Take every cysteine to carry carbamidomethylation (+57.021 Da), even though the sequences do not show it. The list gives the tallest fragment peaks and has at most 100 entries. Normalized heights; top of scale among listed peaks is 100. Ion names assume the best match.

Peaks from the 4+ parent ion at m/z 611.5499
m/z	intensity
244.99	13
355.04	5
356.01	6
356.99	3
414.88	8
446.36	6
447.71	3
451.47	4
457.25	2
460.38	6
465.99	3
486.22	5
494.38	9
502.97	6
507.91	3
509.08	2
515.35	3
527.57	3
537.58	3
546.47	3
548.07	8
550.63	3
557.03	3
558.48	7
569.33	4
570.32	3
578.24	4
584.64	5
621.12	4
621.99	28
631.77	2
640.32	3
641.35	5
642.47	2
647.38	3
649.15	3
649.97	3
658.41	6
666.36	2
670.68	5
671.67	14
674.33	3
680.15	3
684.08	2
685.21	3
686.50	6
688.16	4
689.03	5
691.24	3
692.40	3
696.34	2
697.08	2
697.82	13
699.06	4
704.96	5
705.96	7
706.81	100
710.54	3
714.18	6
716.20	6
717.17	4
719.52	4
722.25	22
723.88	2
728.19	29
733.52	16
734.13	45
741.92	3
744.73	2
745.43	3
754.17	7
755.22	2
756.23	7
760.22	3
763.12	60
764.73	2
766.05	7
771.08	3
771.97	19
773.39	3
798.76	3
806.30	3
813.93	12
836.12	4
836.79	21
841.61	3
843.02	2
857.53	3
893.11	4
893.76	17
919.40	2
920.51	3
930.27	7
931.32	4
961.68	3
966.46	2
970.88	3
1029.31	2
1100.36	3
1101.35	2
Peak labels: 244.99 -> y2, 763.12 -> y13^2+, 836.79 -> y14^2+, 893.76 -> y15^2+, 486.22 -> b4, 658.41 -> b6, 734.13 -> b19^3+
Call: MKLLTANFLNCSNKKCTSSPE
Match probability: 0.99
Alternatives: none close
Modifications: only the fixed ones
Calculated monoisotopic mass: 2442.1705 Da
Precursor mass error: -0.0 ppm
Share of listed intensity explained: 23%
Bond coverage: 5 of 20
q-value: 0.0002
From protein: Multifunctional methyltransferase subunit trm112 (trm112, Q09723)
Location: 1-21
Protein's organism: Schizosaccharomyces pombe
Observed mass: 2442.170 Da

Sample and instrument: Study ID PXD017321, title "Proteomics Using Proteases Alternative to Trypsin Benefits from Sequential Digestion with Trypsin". The sample under study is from Schizosaccharomyces pombe OY26. The sample: strain: oy26; material: whole cell lysate; extract: in-gel digest with GluC. Proteins were cut into peptides with Glu-C. Measured on LTQ Orbitrap Elite (CID). MS2 resolution: low (0.5 m/z tolerance).